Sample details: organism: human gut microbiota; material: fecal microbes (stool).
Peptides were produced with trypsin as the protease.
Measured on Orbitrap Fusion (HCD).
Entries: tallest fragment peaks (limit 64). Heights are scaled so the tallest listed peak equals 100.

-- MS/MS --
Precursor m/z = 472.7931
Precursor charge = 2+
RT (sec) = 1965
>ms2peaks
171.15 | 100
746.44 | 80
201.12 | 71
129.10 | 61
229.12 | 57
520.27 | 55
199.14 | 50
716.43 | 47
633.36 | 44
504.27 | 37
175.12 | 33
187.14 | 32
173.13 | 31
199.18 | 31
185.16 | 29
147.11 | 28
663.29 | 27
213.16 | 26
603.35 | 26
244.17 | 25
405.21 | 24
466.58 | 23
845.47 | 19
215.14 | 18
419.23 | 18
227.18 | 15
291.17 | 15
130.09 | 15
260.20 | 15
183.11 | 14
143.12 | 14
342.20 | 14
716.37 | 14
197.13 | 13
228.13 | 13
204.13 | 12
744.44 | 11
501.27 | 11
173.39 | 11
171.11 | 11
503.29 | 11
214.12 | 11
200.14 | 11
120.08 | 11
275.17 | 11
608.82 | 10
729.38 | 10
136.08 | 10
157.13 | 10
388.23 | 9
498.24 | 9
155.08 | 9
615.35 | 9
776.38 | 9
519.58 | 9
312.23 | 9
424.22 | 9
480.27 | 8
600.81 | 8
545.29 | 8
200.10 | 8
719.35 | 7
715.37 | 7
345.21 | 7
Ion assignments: 147.11 y1, 275.17 y3, 419.23 y5, 520.27 y6, 633.36 y7, 746.44 y8, 199.14 b2, 312.23 b3, 129.10 y1-18, 130.09 y1-17, 200.14 y2-18, 201.12 y2-17, 615.35 y7-18, 171.15 a2
Best match: VVILTGSGAK
Confidence: 99%
Formula: C42H77N11O13; Theoretical neutral mass: 943.5702 Da; Observed mass: 943.572 Da; Stretches of unproven order: G6-S7, G8-A9